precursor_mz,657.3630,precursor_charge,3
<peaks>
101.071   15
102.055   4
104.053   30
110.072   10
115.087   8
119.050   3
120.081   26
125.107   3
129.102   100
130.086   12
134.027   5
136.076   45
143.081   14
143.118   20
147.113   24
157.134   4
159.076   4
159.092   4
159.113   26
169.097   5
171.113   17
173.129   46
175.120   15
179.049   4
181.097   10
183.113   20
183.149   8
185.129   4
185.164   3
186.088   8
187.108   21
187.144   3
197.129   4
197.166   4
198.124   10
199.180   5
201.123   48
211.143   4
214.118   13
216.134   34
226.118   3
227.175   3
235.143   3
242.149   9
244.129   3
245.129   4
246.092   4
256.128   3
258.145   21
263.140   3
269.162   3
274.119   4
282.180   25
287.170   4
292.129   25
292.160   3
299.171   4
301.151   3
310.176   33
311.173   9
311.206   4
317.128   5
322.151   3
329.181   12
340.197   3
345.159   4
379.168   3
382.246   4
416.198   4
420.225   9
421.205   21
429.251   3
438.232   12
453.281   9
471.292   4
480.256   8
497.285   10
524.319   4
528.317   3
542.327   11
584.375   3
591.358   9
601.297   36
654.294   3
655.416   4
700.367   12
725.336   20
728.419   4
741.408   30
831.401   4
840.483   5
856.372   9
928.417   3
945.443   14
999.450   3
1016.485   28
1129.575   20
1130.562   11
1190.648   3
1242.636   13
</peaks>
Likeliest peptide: ISVAAASKLLANMVYQYK 99%
Elemental formula: C90H148N22O25S
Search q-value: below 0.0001
Protein: Proteasome subunit beta type-5 (Psmb5, O55234)
Species: Mus musculus
Order taken from the database: I1-S2, V3-K8
Matched peaks:
m/z 147.11: y1
m/z 310.18: y2
m/z 438.23: y3
m/z 601.30: y4
m/z 301.15: y4^2
m/z 700.37: y5
m/z 831.40: y6
m/z 945.44: y7
m/z 1016.49: y8
m/z 1129.58: y9
m/z 1242.64: y10
m/z 201.12: b2
m/z 728.42: b8
m/z 129.10: y1-H2O
m/z 130.09: y1-NH3
m/z 420.23: y3-H2O
m/z 421.21: y3-NH3
m/z 928.42: y7-NH3
m/z 999.45: y8-NH3
m/z 183.11: b2-H2O
m/z 282.18: b3-H2O
m/z 173.13: a2
m/z 214.12: internal-AAA
m/z 242.15: internal-VAA
m/z 258.15: internal-SVA
m/z 269.16: internal-ASK-H2O
m/z 287.17: internal-ASK
m/z 299.17: internal-LAN
m/z 317.13: internal-ANM
m/z 329.18: internal-SVAA
m/z 345.16: internal-NMV
m/z 416.20: internal-ANMV
m/z 101.07: imm. Q
m/z 104.05: imm. M
m/z 136.08: imm. Y

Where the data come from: Sample from Mus musculus. Sample details: strain: C57BL/6J; material: hippocampus; time: 7 days after status epilepticus induction. enzyme=trypsin. Measurements were performed with Q Exactive as the instrument.